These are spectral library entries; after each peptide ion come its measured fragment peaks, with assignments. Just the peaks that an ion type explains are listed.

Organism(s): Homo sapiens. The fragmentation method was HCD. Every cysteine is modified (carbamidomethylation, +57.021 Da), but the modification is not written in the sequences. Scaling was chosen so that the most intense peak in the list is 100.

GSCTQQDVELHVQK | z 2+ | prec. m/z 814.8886
147.113 22 y(1)
258.145 25 y(2)-17
275.173 66 y(2)
287.080 72 b(3)-18
374.237 25 y(3)
511.299 89 y(4)
753.419 100 y(6)
852.487 36 y(7)
967.516 43 y(8)
968.517 44 y(8) 13C
1078.550 75 y(9)-17
1095.571 92 y(9)
1206.622 41 y(10)-17
1223.643 37 y(10)
1354.620 34 b(12)
Assignment confidence: 99%

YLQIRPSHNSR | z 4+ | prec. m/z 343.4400
110.073 11 imm. H
136.077 100 imm. Y
175.120 9 y(1)
214.156 1 LQ-28 internal
242.152 6 LQ internal
249.162 11 a(2)
257.132 5 y(4)^2+
262.153 6 y(2)
270.195 4 IR internal
322.848 2 y(8)^3+
349.176 6 y(6)^2+
359.170 3 y(3)-17
365.535 5 y(9)^3+
376.197 21 y(3)
403.230 10 y(10)^3+
418.713 3 y(7)-17^2+
427.226 12 y(7)^2+
474.765 4 y(8)-18^2+
475.259 5 y(8)-17^2+
483.769 69 y(8)^2+
513.257 5 y(4)
538.793 11 y(9)-18^2+
539.286 44 y(9)-17^2+
547.799 67 y(9)^2+
600.289 3 y(5)
697.342 13 y(6)
Assignment confidence: 99%

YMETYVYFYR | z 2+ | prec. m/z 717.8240
120.081 14 imm. F
136.076 77 imm. Y
158.093 4 y(1)-17
175.119 21 y(1)
213.088 3 ET-18 internal
231.097 3 ET internal
233.096 4 ME-28 internal
235.145 4 YV-28 internal
237.124 4 TY-28 internal
247.108 6 TY-18 internal
261.090 5 ME internal
263.139 5 YV internal
265.119 4 TY internal
267.116 100 a(2)
283.141 18 YF-28 internal
295.111 31 b(2)
311.140 5 YF internal
321.158 10 y(2)-17
424.152 6 b(3)
468.227 4 y(3)-17
485.253 18 y(3)
648.316 43 y(4)
747.379 42 y(5)
910.443 44 y(6)
1011.490 52 y(7)
1122.531 20 y(8)-18
1123.519 6 y(8)-17
1140.536 91 y(8)
1271.573 17 y(9)
Assignment confidence: 99%

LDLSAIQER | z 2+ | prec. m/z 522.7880
158.092 1 y(1)-17
175.119 10 y(1)
201.123 25 a(2)
229.118 35 b(2)
254.150 4 LSA-18 internal
272.160 3 LSA internal
287.135 2 y(2)-17
298.139 3 DLS-18 internal
304.161 5 y(2)
314.207 1 a(3)
316.150 3 DLS internal
342.202 5 b(3)
387.187 3 DLSA internal
399.728 2 y(7)-18^2+
408.733 3 y(7)^2+
411.223 4 b(4)-18
414.210 1 y(3)-18
415.192 3 y(3)-17
429.234 1 b(4)
432.220 19 y(3)
482.261 2 b(5)-18
500.271 2 b(5)
545.303 32 y(4)
616.340 55 y(5)
685.364 4 y(6)-18
686.349 2 y(6)-17
703.372 100 y(6)
798.446 3 y(7)-18
816.456 54 y(7)
913.475 2 y(8)-18
931.483 33 y(8)
Assignment confidence: 99%